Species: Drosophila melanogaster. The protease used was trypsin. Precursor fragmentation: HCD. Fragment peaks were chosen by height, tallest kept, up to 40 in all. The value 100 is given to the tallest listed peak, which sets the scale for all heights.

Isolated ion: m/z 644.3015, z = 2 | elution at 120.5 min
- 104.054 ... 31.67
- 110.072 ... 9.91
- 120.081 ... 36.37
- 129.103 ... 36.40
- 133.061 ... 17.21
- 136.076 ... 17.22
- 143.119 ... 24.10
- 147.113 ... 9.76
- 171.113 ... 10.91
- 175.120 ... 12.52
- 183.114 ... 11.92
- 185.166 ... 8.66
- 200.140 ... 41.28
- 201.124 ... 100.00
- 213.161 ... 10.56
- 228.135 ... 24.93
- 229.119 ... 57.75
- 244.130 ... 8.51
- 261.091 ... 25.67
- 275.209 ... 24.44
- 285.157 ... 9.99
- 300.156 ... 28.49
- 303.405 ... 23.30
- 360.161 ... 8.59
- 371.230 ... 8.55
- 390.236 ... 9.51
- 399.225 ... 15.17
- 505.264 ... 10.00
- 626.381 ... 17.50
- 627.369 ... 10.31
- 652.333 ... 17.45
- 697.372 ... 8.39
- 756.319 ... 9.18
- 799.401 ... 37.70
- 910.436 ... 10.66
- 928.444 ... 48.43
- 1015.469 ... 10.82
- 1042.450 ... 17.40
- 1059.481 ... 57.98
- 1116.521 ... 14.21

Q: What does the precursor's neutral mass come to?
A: With 1.00728 as the proton mass, (m/z − 1.00728) × 2 = 1286.588 Da.

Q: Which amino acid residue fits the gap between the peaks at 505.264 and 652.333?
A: The residue mass of phenylalanine (F) is 147.068, which matches the gap of 147.069.

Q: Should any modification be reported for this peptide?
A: None to report.

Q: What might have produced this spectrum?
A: DLMEFFDDKK
Confidence: almost certain

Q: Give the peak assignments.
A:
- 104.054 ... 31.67 imm. M
- 110.072 ... 9.91 unknown
- 120.081 ... 36.37 imm. F
- 129.103 ... 36.40 y1-H2O
- 133.061 ... 17.21 unknown
- 136.076 ... 17.22 unknown
- 143.119 ... 24.10 unknown
- 147.113 ... 9.76 y1
- 171.113 ... 10.91 unknown
- 175.120 ... 12.52 unknown
- 183.114 ... 11.92 unknown
- 185.166 ... 8.66 unknown
- 200.140 ... 41.28 unknown
- 201.124 ... 100.00 a2
- 213.161 ... 10.56 unknown
- 228.135 ... 24.93 unknown
- 229.119 ... 57.75 b2
- 244.130 ... 8.51 internal DK
- 261.091 ... 25.67 internal ME
- 275.209 ... 24.44 y2
- 285.157 ... 9.99 unknown
- 300.156 ... 28.49 unknown
- 303.405 ... 23.30 unknown
- 360.161 ... 8.59 b3
- 371.230 ... 8.55 unknown
- 390.236 ... 9.51 y3
- 399.225 ... 15.17 unknown
- 505.264 ... 10.00 y4
- 626.381 ... 17.50 unknown
- 627.369 ... 10.31 unknown
- 652.333 ... 17.45 y5
- 697.372 ... 8.39 unknown
- 756.319 ... 9.18 unknown
- 799.401 ... 37.70 y6
- 910.436 ... 10.66 y7-H2O
- 928.444 ... 48.43 y7
- 1015.469 ... 10.82 unknown
- 1042.450 ... 17.40 y8-NH3
- 1059.481 ... 57.98 y8
- 1116.521 ... 14.21 unknown

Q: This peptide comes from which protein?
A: Large ribosomal subunit protein uL29m (mRpL47, Q8T3V6), residues 58 to 67.

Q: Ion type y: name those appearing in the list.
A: y1, y2, y3, y4, y5, y6, y7 and y8.

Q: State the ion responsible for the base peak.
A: m/z 201.124 is identified as a2, representing the first 2 residues (DL), charge 1+, minus CO.

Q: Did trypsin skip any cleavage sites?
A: Total missed: 1 (after K9).